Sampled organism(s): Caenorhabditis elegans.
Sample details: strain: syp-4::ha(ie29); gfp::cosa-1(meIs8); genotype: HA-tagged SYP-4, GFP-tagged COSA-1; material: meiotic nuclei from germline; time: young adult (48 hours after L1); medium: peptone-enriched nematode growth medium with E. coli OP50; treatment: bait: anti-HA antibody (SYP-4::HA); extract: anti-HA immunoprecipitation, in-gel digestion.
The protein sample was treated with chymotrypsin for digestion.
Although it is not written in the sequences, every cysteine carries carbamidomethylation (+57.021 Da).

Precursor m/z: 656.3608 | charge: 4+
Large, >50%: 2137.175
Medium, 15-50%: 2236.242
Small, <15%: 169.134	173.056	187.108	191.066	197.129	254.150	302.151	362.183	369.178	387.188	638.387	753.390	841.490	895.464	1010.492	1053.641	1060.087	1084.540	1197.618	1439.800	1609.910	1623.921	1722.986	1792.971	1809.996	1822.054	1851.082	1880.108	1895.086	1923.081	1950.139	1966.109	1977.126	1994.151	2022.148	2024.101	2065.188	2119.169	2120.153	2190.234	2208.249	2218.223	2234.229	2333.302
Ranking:
1) GNDKVIREGDIVKRTGAIVDVPVGD (0.90)
Matched intensity: 82% | Bonds covered: 10 of 24 | Protein match: ATP synthase subunit alpha, mitochondrial (atp-1, Q9XXK1) | Protein positions: 105-129 | Organism: Caenorhabditis elegans | Order not shown by the fragments: G1-K4, V5-D10, V12-A17, G24-D25
Annotated peaks: 169.134: internal VP-28, 173.056: y(2)-18, 191.066: y(2), 197.129: internal VP, 254.150: internal PVG, 362.183: b(10)(3+), 369.178: y(4)-18, 387.188: y(4), 895.464: b(8)-17, 1060.087: b(20)-18(2+), 1084.540: b(10), 1197.618: b(11), 1792.971: b(17)-17, 1809.996: b(17), 1895.086: a(18), 1923.081: b(18), 1994.151: a(19), 2022.148: b(19), 2119.169: b(20)-18, 2120.153: b(20)-17, 2137.175: b(20), 2190.234: y(21)-18, 2208.249: y(21), 2218.223: b(21)-18, 2236.242: b(21), 2333.302: b(22)